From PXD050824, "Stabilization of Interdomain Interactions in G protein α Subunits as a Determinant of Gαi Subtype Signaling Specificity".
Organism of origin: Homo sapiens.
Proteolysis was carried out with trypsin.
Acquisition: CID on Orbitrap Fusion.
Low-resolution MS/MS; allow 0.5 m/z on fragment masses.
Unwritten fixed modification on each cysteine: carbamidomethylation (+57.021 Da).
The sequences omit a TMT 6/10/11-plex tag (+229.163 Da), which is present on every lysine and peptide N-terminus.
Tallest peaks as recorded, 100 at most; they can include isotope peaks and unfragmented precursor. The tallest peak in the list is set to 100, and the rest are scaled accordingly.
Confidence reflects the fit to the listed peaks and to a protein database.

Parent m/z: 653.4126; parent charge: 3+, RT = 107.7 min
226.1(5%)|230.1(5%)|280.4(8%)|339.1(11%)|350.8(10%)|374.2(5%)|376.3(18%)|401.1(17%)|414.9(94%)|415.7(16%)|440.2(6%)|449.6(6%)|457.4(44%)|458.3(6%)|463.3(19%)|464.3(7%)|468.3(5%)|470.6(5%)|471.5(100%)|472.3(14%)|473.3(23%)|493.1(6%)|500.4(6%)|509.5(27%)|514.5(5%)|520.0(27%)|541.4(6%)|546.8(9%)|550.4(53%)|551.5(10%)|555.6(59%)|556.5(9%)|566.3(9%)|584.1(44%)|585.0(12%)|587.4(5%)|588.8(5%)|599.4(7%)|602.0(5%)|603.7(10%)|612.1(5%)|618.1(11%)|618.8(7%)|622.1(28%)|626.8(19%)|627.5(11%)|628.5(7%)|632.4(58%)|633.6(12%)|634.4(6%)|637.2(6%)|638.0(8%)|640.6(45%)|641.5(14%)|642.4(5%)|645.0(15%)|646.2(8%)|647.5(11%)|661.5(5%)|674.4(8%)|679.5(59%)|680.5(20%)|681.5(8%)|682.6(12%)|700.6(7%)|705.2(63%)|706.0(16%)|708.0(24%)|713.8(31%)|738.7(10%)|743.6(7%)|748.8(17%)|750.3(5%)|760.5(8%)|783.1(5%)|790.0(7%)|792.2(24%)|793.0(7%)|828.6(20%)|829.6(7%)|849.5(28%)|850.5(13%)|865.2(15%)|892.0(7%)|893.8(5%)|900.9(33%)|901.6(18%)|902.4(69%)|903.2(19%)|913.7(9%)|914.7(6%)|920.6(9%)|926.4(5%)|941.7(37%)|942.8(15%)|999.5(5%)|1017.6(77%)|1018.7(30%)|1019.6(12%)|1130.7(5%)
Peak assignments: 350.8: b2++; 376.3: y1; 414.9: b3++; 463.3: y2; 464.3: y2 isotope; 471.5: b4++; 509.5: y8++; 520.0: b5++; 550.4: y3; 551.5: y3 isotope; 555.6: b6++; 584.1: b7++; 587.4: b1; 640.6: b8++; 647.5: prec-H2O+++; 679.5: y4; 680.5: y4 isotope; 682.6: b2-H2O; 700.6: b2; 705.2: b9++; 748.8: b10++; 792.2: b11++; 828.6: b3; 829.6: b3 isotope; 849.5: y6; 850.5: y6 isotope; 913.7: a4; 920.6: y7; 941.7: b4; 942.8: b4 isotope; 1017.6: y8; 1018.7: y8 isotope; 1130.7: y9
Best candidate: KLQLPAGLESSK (confident, 99%)
Mods: only the fixed ones; Formula: C80[13C]12H159N18[15N]3O24; Calculated mass: 1957.2180 Da; Intensity explained: 55%; Source protein: Protein FAM171A1 (FAM171A1, Q5VUB5); Neutral mass: 1957.216 Da; Stretches of unproven order: none